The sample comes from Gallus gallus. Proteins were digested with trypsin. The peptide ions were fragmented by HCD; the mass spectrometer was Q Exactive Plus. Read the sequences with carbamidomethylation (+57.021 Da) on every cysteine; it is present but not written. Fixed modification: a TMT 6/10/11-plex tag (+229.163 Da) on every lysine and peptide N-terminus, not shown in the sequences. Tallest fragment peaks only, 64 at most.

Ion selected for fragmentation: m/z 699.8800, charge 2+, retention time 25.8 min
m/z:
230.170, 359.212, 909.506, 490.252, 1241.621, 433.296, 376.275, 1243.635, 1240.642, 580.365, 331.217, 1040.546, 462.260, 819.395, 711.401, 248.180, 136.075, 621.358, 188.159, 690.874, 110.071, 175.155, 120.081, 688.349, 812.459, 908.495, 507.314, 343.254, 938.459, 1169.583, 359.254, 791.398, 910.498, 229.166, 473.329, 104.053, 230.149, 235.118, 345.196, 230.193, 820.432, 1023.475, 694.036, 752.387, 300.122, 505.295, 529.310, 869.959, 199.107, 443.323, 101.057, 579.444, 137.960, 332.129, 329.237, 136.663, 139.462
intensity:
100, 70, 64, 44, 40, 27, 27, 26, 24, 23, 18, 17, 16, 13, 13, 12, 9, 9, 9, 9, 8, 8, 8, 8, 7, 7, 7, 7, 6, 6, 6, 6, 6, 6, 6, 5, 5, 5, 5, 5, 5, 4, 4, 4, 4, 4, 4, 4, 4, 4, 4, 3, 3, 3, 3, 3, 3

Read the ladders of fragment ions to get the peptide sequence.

With a charge of 2+, the precursor at m/z 699.8800 amounts to 1397.745 Da as a neutral molecule.

y ions: C-terminus first, starting mass water plus a proton (19.018):
y1 376.275: +357.257 = K(+229.16)
y2 433.296: +57.021 = G
y3 580.365: +147.069 = F
y4 711.401: +131.036 = M
y5 812.459: +101.058 = T
y6 909.506: +97.047 = P
y7 1040.546: +131.040 = M
Remainder from the last y ion to MH+: 358.21 = E with the terminal +229.16

Here is the b series, read from the N-terminus and starting from a proton (1.007):
b1 359.212: +358.205 = E with the terminal +229.16
b2 490.252: +131.040 = M
b4 688.349: +198.097 = a gap consistent with P + T
b5 819.395: +131.046 = M
b7 1023.475: +204.080 = a gap consistent with F + G
From the last b ion to the whole peptide (MH+, less water): 357.27 = K(+229.16)

We match the spectrum to EMPTMFGK, calculated mass 1397.745 Da.

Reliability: confident, 99%
Peaks accounted for: imm. M (104.053) | imm. F (120.081) | internal-PT (199.107) | cleaved tag (230.170) | a1 (331.217) | b1 (359.212) | y1 (376.275) | y2 (433.296) | a2 (462.260) | b2 (490.252) | y3 (580.365) | b4 (688.349) | precursor-H2O 2+ (690.874) | y4 (711.401) | a5 (791.398) | y5 (812.459) | b5 (819.395) | y6 (909.506) | b7 (1023.475) | y7 (1040.546)